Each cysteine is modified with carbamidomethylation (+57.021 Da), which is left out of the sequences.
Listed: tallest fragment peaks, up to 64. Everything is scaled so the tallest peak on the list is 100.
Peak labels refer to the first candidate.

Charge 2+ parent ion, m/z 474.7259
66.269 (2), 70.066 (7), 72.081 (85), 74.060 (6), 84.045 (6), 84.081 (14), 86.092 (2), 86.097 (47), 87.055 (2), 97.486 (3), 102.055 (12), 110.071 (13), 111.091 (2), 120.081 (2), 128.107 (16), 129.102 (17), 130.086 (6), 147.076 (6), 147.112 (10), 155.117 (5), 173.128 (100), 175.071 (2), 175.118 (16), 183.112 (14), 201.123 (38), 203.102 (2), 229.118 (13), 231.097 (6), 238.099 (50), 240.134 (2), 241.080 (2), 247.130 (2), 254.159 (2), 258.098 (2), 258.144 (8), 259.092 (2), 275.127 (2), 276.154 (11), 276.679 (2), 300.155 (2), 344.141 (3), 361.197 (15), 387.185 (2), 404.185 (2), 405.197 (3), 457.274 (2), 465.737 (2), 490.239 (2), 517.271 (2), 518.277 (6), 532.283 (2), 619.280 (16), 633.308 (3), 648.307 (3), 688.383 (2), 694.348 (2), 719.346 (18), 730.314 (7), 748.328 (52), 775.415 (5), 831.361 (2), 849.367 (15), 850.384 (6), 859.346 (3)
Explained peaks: y1 175.118, y2 361.197, y3 490.239, y4 619.280, y5 748.328, y6 849.367, b2 201.123, y5-H2O 730.314, y6-H2O 831.361, b2-H2O 183.112, a2 173.128, int TE-CO 203.102, int TE 231.097, int EQ[Deamidated]-H2O 241.080, int EQ[Deamidated] 259.092, imm V 72.081, imm T 74.060, imm E-H2O 84.045, imm E 102.055
Suggested sequence: VTEQ[Deamidated]EWR (prob. 0.98)
Formula: C41H61N11O15 | Precursor mass error: +2.5 ppm | Share of listed intensity explained: 56% | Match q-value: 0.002 | Residues the ladder does not order: none

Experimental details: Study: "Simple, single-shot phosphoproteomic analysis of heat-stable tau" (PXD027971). The study covers Macaca mulatta and Rattus norvegicus. Protease used: trypsin. Instrument: Q Exactive.